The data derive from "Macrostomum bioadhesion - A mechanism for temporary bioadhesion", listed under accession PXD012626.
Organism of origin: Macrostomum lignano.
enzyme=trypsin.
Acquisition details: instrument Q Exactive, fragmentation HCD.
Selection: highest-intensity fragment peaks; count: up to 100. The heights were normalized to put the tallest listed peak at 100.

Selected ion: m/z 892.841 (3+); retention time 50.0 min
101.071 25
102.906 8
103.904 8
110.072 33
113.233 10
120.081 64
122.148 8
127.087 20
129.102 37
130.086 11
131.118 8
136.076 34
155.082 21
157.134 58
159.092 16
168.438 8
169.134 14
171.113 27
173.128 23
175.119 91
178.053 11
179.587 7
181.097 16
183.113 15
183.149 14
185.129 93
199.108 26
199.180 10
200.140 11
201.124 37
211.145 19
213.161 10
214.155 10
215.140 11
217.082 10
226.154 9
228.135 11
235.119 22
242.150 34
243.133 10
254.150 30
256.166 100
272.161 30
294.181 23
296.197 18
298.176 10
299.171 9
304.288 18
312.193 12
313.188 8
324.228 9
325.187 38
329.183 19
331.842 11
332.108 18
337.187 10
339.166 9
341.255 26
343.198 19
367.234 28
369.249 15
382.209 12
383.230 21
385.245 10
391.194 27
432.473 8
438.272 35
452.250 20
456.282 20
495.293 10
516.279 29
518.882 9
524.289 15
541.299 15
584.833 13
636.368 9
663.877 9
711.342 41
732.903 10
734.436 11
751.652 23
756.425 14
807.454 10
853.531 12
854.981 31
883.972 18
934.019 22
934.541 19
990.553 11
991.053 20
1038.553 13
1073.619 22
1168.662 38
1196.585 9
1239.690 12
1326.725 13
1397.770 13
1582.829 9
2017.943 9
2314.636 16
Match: IAALSLQLGTPTLASAPHSIVNAFKR
Estimated confidence: high, 99%
Other candidates: none close
Molecular formula: C121H202N34O34
Backbone bonds with an ion: 14 of 25
Stretches of unproven order: I1-A2, L6-Q7, G9-T10, P11-L13, P17-H18, S19-I20, V21-K25
Fragment assignments:
| m/z | ion |
|---|---|
| 175.119 | y1+ |
| 734.436 | y6+ |
| 934.541 | y8+ |
| 1168.662 | y10+ |
| 584.833 | y10++ |
| 1239.690 | y11+ |
| 1326.725 | y12+ |
| 663.877 | y12++ |
| 1397.770 | y13+ |
| 854.981 | y16++ |
| 934.019 | y18++ |
| 990.553 | y19++ |
| 185.129 | b2+ |
| 256.166 | b3+ |
| 369.249 | b4+ |
| 456.282 | b5+ |
| 438.272 | b5-H2O+ |
| 157.134 | a2+ |
| 341.255 | a4+ |
| 254.150 | ALS-H2O internal |
| 272.161 | ALS internal |
| 294.181 | PTL-H2O internal |
| 299.171 | QLG internal |
| 312.193 | PTL internal |
| 329.183 | SLQ internal |
| 343.198 | AALS internal |
| 383.230 | PTLA internal |
| 385.245 | ALSL internal |
| 541.299 | PTLASA internal |
| 101.071 | imm(Q) |
| 110.072 | imm(H) |
| 120.081 | imm(F) |
| 991.053 | y19++ 13C |